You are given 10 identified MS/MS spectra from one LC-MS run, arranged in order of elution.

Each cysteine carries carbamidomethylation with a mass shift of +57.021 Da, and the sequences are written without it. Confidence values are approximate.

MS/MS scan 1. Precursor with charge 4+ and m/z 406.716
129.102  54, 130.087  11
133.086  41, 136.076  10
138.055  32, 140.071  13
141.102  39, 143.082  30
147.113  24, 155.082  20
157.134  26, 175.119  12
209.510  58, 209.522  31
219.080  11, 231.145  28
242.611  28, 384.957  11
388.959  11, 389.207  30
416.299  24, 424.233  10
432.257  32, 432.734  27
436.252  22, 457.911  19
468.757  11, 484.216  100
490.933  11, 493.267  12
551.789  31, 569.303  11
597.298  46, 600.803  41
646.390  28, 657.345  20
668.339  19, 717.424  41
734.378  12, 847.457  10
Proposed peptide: APAAITDHLSADGTRK (prob. 0.90)
Modified residues: none
Formula: C68H114N22O24
Share of listed intensity explained: 25%
Ions assigned: 129.102 -> y1-H2O+; 130.087 -> y1-NH3+; 141.102 -> a2+; 147.113 -> y1+; 231.145 -> y4++; 388.959 -> y15++++; 424.233 -> y8++; 600.803 -> y11++; 657.345 -> y12++; 734.378 -> y7+; 847.457 -> y8+

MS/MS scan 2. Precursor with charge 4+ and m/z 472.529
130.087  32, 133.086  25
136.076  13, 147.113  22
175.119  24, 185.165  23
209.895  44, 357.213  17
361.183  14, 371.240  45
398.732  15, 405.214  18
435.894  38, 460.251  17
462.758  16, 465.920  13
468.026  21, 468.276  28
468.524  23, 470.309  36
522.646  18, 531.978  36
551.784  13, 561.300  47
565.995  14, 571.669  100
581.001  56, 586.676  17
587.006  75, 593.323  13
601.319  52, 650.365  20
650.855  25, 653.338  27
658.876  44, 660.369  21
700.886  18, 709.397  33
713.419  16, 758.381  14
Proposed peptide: RITVTGSTLRPRPASFK (prob. 0.90)
Modified residues: none
Formula: C83H143N27O23
Share of listed intensity explained: 36%
Ions assigned: 130.087 -> y1-NH3+; 147.113 -> y1+; 371.240 -> b3+; 468.026 -> precursor-H2O++++; 468.276 -> precursor-NH3++++; 468.524 -> precursor-NH3++++ isotope; 470.309 -> b4+; 531.978 -> b15+++; 581.001 -> b16+++; 650.365 -> y12-NH3++; 658.876 -> y12++; 700.886 -> y13-NH3++; 709.397 -> y13++
Likely also present: KFEPQQVTVEGR, charge 3, m/z 473.25; its peaks: 175.119 -> y1+; 361.183 -> y3+; 405.214 -> b3+; 460.251 -> y4+; 561.300 -> y5+; 660.369 -> y6+; 758.381 -> b6+

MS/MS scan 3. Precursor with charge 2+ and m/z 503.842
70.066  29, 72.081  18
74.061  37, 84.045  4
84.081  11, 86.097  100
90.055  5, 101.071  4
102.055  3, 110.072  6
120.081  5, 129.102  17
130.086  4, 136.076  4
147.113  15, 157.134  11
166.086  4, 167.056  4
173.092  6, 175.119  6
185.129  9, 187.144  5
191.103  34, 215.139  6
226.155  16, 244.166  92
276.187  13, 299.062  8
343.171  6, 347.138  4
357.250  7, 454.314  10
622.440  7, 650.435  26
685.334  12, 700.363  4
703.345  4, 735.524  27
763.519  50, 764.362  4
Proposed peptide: RALIPVLPK (prob. 0.99)
Modified residues: none
Formula: C48H87N13O10
Share of listed intensity explained: 73%
Ions assigned: 70.066 -> imm. P; 72.081 -> imm. V; 84.081 -> imm. K-NH3; 86.097 -> imm. L/I; 129.102 -> y1-H2O+; 130.086 -> y1-NH3+; 147.113 -> y1+; 157.134 -> internal-AL-CO; 185.129 -> internal-AL; 226.155 -> y2-H2O+; 244.166 -> y2+; 276.187 -> b5++; 357.250 -> y3+; 454.314 -> b4+; 622.440 -> a6+; 650.435 -> b6+; 735.524 -> a7+; 763.519 -> b7+

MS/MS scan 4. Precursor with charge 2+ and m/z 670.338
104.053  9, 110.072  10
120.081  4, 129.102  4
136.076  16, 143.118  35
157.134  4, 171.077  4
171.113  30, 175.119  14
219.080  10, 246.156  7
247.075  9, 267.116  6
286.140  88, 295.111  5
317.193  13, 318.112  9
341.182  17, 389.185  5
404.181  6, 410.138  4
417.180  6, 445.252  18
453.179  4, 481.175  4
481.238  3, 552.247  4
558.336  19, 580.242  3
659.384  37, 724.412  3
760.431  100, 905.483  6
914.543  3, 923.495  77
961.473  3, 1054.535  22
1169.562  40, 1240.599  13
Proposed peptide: VADMYTTLQAAR (prob. 0.99)
Modified residues: none
Formula: C57H94N16O19S
Share of listed intensity explained: 90%
Ions assigned: 104.053 -> imm. M; 136.076 -> imm. Y; 143.118 -> a2+; 171.113 -> b2+; 175.119 -> y1+; 219.080 -> internal-DM-CO; 246.156 -> y2+; 247.075 -> internal-DM; 267.116 -> internal-MY-CO; 286.140 -> b3+; 295.111 -> internal-MY; 317.193 -> y3+; 318.112 -> internal-ADM; 389.185 -> a4+; 410.138 -> internal-DMY; 417.180 -> b4+; 445.252 -> y4+; 481.175 -> internal-ADMY; 552.247 -> a5+; 558.336 -> y5+; 580.242 -> b5+; 659.384 -> y6+; 760.431 -> y7+; 905.483 -> y8-H2O+; 923.495 -> y8+; 1054.535 -> y9+; 1169.562 -> y10+; 1240.599 -> y11+

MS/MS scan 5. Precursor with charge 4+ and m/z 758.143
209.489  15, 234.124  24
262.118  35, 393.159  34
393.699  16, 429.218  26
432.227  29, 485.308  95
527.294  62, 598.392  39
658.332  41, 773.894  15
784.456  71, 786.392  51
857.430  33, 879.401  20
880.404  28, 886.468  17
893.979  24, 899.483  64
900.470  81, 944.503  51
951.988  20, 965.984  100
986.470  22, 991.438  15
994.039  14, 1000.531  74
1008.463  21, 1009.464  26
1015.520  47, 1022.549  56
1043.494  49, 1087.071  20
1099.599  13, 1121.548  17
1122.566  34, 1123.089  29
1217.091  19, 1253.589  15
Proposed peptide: RIEQMQAEGVTFRPGVMVTDGELPAGIK (prob. 0.99)
Modified residues: none
Formula: C131H217N37O41S2
Share of listed intensity explained: 73%
Ions assigned: 393.699 -> b6++; 429.218 -> b7++; 485.308 -> y5+; 527.294 -> b4+; 598.392 -> y6+; 658.332 -> b5+; 773.894 -> b13++; 784.456 -> y8+; 786.392 -> b6+; 857.430 -> b7+; 893.979 -> y17++; 899.483 -> y9+; 900.470 -> b16++; 944.503 -> y18++; 965.984 -> b17++; 986.470 -> b8+; 994.039 -> y19++; 1000.531 -> y10+; 1015.520 -> b18++; 1022.549 -> y20++; 1043.494 -> b9+; 1087.071 -> y21++; 1099.599 -> y11+

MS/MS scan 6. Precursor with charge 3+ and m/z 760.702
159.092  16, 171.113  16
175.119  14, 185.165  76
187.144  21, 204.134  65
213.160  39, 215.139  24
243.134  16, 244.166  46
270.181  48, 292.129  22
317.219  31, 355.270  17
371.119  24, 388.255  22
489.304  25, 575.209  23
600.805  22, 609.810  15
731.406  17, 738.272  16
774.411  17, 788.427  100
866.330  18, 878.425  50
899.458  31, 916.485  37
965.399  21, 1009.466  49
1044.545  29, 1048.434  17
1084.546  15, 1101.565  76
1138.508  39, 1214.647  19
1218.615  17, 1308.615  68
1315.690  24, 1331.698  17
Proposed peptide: DGSEWYQVTLGGAQGNQTALGK (prob. 0.99)
Modified residues: none
Formula: C98H150N28O35
Share of listed intensity explained: 56%
Ions assigned: 159.092 -> imm. W; 171.113 -> internal-LG; 187.144 -> internal-TL-CO; 204.134 -> y2+; 215.139 -> internal-TL; 292.129 -> internal-YQ; 317.219 -> y3+; 371.119 -> b4-H2O+; 388.255 -> y4+; 489.304 -> y5+; 575.209 -> b5+; 731.406 -> y7+; 738.272 -> b6+; 788.427 -> y8+; 866.330 -> b7+; 899.458 -> y9-NH3+; 916.485 -> y9+; 965.399 -> b8+; 1044.545 -> y11+; 1048.434 -> b9-H2O+; 1084.546 -> y12-NH3+; 1101.565 -> y12+; 1214.647 -> y13+; 1315.690 -> y14+

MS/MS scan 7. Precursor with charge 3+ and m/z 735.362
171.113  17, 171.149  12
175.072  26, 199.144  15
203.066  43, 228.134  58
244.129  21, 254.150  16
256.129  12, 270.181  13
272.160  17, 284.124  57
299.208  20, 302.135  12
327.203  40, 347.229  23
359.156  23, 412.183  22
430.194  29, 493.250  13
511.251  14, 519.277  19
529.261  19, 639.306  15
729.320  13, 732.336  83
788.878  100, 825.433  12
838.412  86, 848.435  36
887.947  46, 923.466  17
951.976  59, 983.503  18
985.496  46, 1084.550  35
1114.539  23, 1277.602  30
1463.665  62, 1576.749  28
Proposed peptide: DSVGAVVLGEYEHISEGDTVK (prob. 0.99)
Modified residues: none
Formula: C95H150N24O36
Share of listed intensity explained: 89%
Ions assigned: 171.113 -> internal-AV; 171.149 -> internal-VV-CO; 175.072 -> a2+; 199.144 -> internal-VV; 203.066 -> b2+; 228.134 -> internal-VGA; 244.129 -> internal-SVG; 270.181 -> internal-AVV; 284.124 -> b3-H2O+; 302.135 -> b3+; 327.203 -> internal-VGAV; 347.229 -> y3+; 359.156 -> b4+; 412.183 -> b5-H2O+; 430.194 -> b5+; 493.250 -> y9++; 511.251 -> b6-H2O+; 519.277 -> y5+; 529.261 -> b6+; 639.306 -> y11++; 732.336 -> y13++; 788.878 -> y14++; 838.412 -> y15++; 848.435 -> y8+; 887.947 -> y16++; 923.466 -> y17++; 951.976 -> y18++; 985.496 -> y9+; 1114.539 -> y10+; 1277.602 -> y11+; 1463.665 -> y13+; 1576.749 -> y14+

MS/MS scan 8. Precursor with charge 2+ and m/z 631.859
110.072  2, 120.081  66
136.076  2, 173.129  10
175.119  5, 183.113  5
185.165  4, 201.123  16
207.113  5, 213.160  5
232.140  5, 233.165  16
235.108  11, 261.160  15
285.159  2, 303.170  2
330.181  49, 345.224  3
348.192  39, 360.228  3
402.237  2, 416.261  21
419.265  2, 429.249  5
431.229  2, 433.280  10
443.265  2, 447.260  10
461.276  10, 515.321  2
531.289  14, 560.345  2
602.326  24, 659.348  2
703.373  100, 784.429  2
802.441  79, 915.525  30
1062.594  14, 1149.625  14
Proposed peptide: ISFLVTADALGR (prob. 0.99)
Modified residues: none
Formula: C57H95N15O17
Share of listed intensity explained: 96%
Ions assigned: 120.081 -> imm. F; 173.129 -> a2+; 175.119 -> y1+; 183.113 -> b2-H2O+; 185.165 -> internal-LV-CO; 201.123 -> b2+; 207.113 -> internal-SF-CO; 213.160 -> internal-LV; 232.140 -> y2+; 233.165 -> internal-FL-CO; 235.108 -> internal-SF; 261.160 -> internal-FL; 330.181 -> b3-H2O+; 345.224 -> y3+; 348.192 -> b3+; 360.228 -> internal-FLV; 416.261 -> y4+; 433.280 -> a4+; 443.265 -> b4-H2O+; 447.260 -> internal-SFLV; 461.276 -> b4+; 531.289 -> y5+; 560.345 -> b5+; 602.326 -> y6+; 703.373 -> y7+; 784.429 -> y8-H2O+; 802.441 -> y8+; 915.525 -> y9+; 1062.594 -> y10+; 1149.625 -> y11+

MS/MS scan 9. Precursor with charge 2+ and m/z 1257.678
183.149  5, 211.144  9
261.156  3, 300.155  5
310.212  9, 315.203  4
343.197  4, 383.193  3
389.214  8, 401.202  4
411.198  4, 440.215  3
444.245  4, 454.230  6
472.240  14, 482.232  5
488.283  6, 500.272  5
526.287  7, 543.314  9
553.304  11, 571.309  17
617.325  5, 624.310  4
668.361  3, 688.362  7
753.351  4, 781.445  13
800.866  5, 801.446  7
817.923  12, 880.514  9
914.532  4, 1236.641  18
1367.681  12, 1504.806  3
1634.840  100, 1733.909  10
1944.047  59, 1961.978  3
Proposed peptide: ATGLEVPIVPGIMPITNYTQLMR (prob. 0.90)
Modified residues: none
Formula: C113H188N28O32S2
Share of listed intensity explained: 79%
Ions assigned: 183.149 -> internal-PI-CO; 211.144 -> internal-PI; 300.155 -> internal-GLE; 310.212 -> internal-VPI; 315.203 -> a4+; 343.197 -> b4+; 401.202 -> internal-TGLE; 444.245 -> a5+; 454.230 -> b5-H2O+; 472.240 -> b5+; 543.314 -> a6+; 553.304 -> b6-H2O+; 571.309 -> b6+; 668.361 -> b7+; 781.445 -> b8+; 817.923 -> y14++; 880.514 -> b9+; 1236.641 -> y10+; 1367.681 -> y11+; 1634.840 -> y14+; 1733.909 -> y15+; 1944.047 -> y17+

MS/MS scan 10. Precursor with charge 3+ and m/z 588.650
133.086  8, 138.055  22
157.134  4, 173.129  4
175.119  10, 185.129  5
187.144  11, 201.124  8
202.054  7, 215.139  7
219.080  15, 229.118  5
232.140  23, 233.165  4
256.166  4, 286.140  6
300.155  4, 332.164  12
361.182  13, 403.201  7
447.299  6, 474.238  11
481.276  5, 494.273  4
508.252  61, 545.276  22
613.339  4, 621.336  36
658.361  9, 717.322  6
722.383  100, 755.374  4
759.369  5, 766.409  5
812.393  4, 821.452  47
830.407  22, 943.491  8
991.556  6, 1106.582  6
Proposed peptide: AM(+15.99)LAAALDGLVTLFEGR (prob. 0.99)
Modified residues: oxidation on M2
Formula: C78H130N20O24S
Share of listed intensity explained: 88%
Ions assigned: 157.134 -> internal-LA-CO; 173.129 -> internal-VT-CO; 175.119 -> y1+; 185.129 -> internal-LA; 187.144 -> internal-TL-CO; 201.124 -> internal-VT; 215.139 -> internal-TL; 219.080 -> b2+; 229.118 -> internal-LD; 232.140 -> y2+; 256.166 -> internal-LAA; 286.140 -> internal-LDG; 300.155 -> internal-ALD; 332.164 -> b3+; 361.182 -> y3+; 403.201 -> b4+; 474.238 -> b5+; 481.276 -> b6-CH4SO+; 508.252 -> y4+; 545.276 -> b6+; 621.336 -> y5+; 658.361 -> b7+; 722.383 -> y6+; 755.374 -> b8-H2O+; 766.409 -> b9-CH4SO+; 812.393 -> b9-H2O+; 821.452 -> y7+; 830.407 -> b9+; 943.491 -> b10+; 991.556 -> y9+; 1106.582 -> y10+

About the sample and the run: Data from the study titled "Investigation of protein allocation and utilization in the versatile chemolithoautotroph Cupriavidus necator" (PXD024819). Sample from Cupriavidus necator H16. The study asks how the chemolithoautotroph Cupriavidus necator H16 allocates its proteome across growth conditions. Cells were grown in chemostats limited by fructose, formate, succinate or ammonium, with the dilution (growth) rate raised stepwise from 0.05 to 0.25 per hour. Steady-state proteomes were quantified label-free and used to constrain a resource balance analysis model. Sample conditions: strain: H16 (DSM 428); genome: GCA_000009285.2; material: whole cells; setting: chemostat steady state; medium: minimal medium, ammonium limitation (fructose carbon source); dilution rate: 0.20 per hour. Protease for the digest: trypsin. Acquisition details: instrument Q Exactive HF, fragmentation HCD.